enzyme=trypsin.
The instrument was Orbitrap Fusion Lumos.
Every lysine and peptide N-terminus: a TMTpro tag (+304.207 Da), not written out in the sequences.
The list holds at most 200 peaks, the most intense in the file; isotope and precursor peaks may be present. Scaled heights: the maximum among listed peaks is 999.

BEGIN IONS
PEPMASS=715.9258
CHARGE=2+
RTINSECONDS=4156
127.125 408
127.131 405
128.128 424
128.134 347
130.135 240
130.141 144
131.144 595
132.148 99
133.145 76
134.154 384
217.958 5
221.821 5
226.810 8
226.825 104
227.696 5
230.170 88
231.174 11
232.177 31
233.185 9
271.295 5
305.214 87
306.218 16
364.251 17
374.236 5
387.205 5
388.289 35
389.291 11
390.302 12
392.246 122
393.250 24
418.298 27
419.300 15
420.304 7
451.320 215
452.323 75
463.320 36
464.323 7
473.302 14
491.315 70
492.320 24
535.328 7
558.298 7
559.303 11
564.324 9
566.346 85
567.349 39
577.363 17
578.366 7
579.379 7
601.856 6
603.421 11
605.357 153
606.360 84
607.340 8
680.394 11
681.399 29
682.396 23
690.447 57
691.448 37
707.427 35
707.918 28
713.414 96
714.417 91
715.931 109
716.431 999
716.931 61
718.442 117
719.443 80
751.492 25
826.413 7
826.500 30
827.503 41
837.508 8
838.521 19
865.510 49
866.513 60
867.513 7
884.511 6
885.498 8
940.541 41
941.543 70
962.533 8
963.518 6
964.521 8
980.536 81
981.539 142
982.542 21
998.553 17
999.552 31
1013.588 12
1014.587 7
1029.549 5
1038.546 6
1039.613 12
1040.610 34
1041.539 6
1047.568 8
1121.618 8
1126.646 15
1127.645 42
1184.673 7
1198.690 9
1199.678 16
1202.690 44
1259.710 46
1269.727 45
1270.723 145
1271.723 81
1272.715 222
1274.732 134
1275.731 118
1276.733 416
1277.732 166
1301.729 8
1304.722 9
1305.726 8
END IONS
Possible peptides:
* SVNIFDK	firm, 99%
Mods: only the fixed ones
Precursor mass error: -3.9 ppm
Cleavages seen: 6 of 6
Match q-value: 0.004
Order taken from the database: none
Matched peaks: y1 +K (451.320) | y2 +D (566.346) | y3 +F (713.414) | y4 +I (826.500) | y5 +N (940.541) | y6 +V (1039.613) | b1 +S (392.246) | b2 +V (491.315) | b3 +N (605.357) | b4 +I (718.442) | b5 +F (865.510) | b6 +D (980.536) | b2-H2O (473.302) | b6-H2O (962.533) | b6-NH3 (963.518) | a1 (364.251) | a2 (463.320) | a3 (577.363) | a4 (690.447) | precursor 2+ (715.931) | cleaved tag (305.214) | tag reporter (127.125) | tag reporter (127.131) | tag reporter (128.128) | tag reporter (128.134) | tag reporter (130.135) | tag reporter (130.141) | tag reporter (131.144) | tag reporter (132.148) | tag reporter (133.145) | tag reporter (134.154) | cleaved tag 13C (306.218) | b1 13C (393.250) | y1 13C (452.323) | a2 13C (464.323) | b2 13C (492.320) | y2 13C (567.349) | a3 13C (578.366) | b3 13C (606.360) | a4 13C (691.448) | y3 13C (714.417) | b4 13C (719.443) | b6-NH3 13C (964.521)